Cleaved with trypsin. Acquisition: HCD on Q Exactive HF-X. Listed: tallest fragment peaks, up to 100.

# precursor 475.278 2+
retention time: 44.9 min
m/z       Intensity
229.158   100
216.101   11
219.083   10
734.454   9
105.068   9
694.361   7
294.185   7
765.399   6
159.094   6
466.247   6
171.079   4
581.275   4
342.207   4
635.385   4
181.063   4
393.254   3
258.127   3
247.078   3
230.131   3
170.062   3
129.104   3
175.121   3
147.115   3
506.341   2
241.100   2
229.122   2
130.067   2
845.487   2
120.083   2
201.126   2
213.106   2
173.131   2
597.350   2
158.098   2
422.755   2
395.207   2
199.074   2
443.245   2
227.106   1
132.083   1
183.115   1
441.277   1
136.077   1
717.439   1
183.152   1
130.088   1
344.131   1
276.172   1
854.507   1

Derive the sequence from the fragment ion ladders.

Precursor: m/z 475.278; charge: 2+; neutral mass: 948.541 Da.

The y-ion series, read from the C-terminus, with a start of 19.018 (water plus a proton):
y1 147.115: +128.097 = K
y2 294.185: +147.070 = F
y3 393.254: +99.069 = V
y4 506.341: +113.087 = L/I
y5 635.385: +129.044 = E
y6 734.454: +99.069 = V
Remainder from the last y ion to MH+: 215.09 = a mass that would fit N + T, or Q + S

Putting the steps together: (215.09 Da)VELVFK. This is not a full sequence. Mass does not tell L from I, so L stands for either.

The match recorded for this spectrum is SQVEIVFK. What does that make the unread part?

215.09 Da is SQ, whose residues add up to 215.091.
Total: 948.528 Da calculated, 948.541 Da from the precursor.

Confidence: 0.99
Fragment assignments:
  120.083 imm. F
  129.104 y1-H2O
  130.088 y1-NH3
  147.115 y1
  199.074 b2-NH3
  216.101 b2
  276.172 y2-H2O
  294.185 y2
  393.254 y3
  422.755 y7-H2O^2+
  506.341 y4
  635.385 y5
  734.454 y6
  845.487 y7-NH3
Further peaks fit a co-eluting peptide: WALDAGYR (2+, m/z 476.24): y1 175.121, b2 258.127, y3 395.207, y4 466.247, y5 581.275, y6 694.361, y7 765.399